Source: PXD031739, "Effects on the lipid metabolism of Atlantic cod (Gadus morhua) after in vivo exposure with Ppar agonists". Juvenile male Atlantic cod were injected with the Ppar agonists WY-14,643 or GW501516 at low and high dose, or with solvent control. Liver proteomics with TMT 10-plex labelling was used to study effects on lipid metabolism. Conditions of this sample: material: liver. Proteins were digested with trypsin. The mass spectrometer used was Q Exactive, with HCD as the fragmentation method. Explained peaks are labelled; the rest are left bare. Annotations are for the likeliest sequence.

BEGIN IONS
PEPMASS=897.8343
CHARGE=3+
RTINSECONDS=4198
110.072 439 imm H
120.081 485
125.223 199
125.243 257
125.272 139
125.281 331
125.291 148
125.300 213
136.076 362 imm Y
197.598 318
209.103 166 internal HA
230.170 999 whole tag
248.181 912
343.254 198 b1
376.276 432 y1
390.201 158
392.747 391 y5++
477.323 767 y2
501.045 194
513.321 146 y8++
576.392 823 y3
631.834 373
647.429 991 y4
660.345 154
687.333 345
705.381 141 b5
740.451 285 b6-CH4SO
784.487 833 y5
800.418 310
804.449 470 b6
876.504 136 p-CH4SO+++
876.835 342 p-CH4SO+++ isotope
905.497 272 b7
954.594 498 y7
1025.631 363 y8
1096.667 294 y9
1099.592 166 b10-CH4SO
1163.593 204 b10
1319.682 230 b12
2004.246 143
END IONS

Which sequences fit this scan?
(+229.16)-ISM(+15.99)AGVTSGNVGYLAAGIHAVTK(+229.16)
Estimated probability: 99%

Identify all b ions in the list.
b1, b5, b6, b7, b10 and b12.

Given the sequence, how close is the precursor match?
m/z (calc) = 897.8350; error = -0.8 ppm.

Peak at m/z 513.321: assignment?
Peak m/z 513.321 -> y8++: the last 8 residues (AGIHAVTK), charge 2+.

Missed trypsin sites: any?
None were missed.